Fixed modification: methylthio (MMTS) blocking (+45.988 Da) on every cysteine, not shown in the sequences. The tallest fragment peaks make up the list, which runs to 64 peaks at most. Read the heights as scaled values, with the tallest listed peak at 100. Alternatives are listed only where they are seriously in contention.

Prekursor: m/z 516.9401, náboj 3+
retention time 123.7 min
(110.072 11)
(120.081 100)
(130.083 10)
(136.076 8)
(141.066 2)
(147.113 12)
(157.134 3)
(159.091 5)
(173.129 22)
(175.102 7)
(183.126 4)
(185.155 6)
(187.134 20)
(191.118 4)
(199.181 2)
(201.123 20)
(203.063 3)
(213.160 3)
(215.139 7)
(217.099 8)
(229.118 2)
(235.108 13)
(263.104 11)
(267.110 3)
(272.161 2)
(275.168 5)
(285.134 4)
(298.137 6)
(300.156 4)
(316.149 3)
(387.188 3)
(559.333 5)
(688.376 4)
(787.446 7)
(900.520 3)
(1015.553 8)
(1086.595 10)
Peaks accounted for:
ion	m/z
immonium H	110.072
immonium F	120.081
y1+	147.113
int SL-CO	173.129
int SL	201.123
int LV	213.160
int DL	229.118
a2+	235.108
b2+	263.104
int EH	267.110
int SLA	272.161
int HF	285.134
int DSL-H2O	298.137
int LAD	300.156
int DSL	316.149
int DSLA	387.188
y4+	559.333
y5+	688.376
y6+	787.446
y7+	900.520
y8+	1015.553
y9+	1086.595
Leading candidate: FDSLADLVEHFKK 0.99
Modifications: none
Formula: C72H109N17O21
Share of listed intensity explained: 73%
Bonds covered: 8 of 12

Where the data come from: Sample origin: Gallus gallus. Spleen homogenized in SDS buffer, FASP digestion with trypsin/LysC after TCEP reduction and MMTS alkylation; nanoAcquity UPLC RP-18 160 min gradient, Q Exactive, data-dependent top-12 MS/MS, label-free quantification. Recorded for this sample: strain: specific-pathogen-free White Leghorn; material: spleen; time: 4 days post-infection. Peptides were generated by digestion with trypsin. Recorded on Q Exactive.